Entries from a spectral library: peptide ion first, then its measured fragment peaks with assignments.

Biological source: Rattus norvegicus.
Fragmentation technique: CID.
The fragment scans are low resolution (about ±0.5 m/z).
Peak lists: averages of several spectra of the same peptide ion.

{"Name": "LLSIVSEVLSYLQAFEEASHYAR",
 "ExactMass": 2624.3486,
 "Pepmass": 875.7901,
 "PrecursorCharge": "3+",
 "ions": [[409.20, 0.06], [508.20, 0.07], [654.80, 0.07, "y11²⁺"], [710.40, 0.05], [711.70, 0.12, "y12²⁺"], [724.20, 0.04], [792.90, 0.24, "y13²⁺"], [794.80, 0.19], [795.90, 0.06], [800.60, 0.04, "y21³⁺"], [805.20, 0.05], [822.10, 0.06], [823.20, 0.13], [824.40, 0.04], [830.60, 0.04], [836.60, 0.90, "y14²⁺"], [837.50, 0.13], [838.10, 0.08], [839.10, 0.21], [840.10, 0.22], [841.40, 0.21, "b8"], [843.30, 0.09], [844.20, 0.08], [845.40, 0.05], [846.40, 0.07], [848.80, 0.04], [849.70, 0.05], [852.40, 0.04], [854.30, 0.09], [855.40, 0.09], [856.50, 0.10], [857.70, 0.05], [858.50, 0.06], [859.40, 0.07], [860.20, 0.11], [861.10, 0.09], [862.40, 0.09], [863.30, 0.10], [863.90, 0.07], [865.00, 0.08], [865.60, 0.08], [866.70, 0.08], [893.10, 0.38, "y15²⁺"], [894.30, 0.08], [936.20, 0.11], [937.40, 0.04], [942.70, 0.37, "y16²⁺"], [943.60, 0.09], [953.90, 0.08], [997.70, 0.05], [1006.90, 0.14, "y17²⁺"], [1007.50, 0.17], [1008.30, 0.05], [1023.60, 0.04, "b10-H2O"], [1041.80, 0.11, "b10 or y18-H2O²⁺"], [1050.70, 0.77, "y18²⁺"], [1051.20, 0.53], [1052.10, 0.04], [1100.30, 1.00, "y19²⁺"], [1101.20, 0.19], [1102.60, 0.05], [1156.50, 0.12, "y20²⁺"], [1200.30, 0.96, "y21²⁺"], [1201.20, 0.36]]}
Posterior probability: 0.99